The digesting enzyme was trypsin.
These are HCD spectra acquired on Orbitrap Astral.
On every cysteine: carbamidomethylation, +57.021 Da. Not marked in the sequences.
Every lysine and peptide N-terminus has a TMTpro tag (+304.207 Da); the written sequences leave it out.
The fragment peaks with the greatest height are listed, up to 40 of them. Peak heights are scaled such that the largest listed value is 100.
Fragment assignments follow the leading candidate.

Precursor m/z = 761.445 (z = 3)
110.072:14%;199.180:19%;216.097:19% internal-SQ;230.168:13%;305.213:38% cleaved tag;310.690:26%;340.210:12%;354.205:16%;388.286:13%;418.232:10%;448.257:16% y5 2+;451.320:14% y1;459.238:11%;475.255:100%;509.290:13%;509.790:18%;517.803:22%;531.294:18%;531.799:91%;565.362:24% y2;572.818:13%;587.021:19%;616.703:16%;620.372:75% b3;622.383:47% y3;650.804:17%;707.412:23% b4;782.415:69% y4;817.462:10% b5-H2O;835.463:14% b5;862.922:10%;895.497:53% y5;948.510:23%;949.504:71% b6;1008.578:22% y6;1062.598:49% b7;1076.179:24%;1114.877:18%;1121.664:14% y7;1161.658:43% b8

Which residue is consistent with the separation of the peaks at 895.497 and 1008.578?
Subtraction gives 113.081, which matches the residue mass of leucine or isoleucine (L/I) (113.084).

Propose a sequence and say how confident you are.
MLASQNIVIILCGNK
Certainty: 99%

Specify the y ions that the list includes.
y1, y2, y3, y4, y5, y6 and y7.

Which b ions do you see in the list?
b3, b4, b5, b6, b7 and b8.

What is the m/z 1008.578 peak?
m/z 1008.578 is assigned as y6, that is, the last 6 residues (ILCGNK), charge 1+.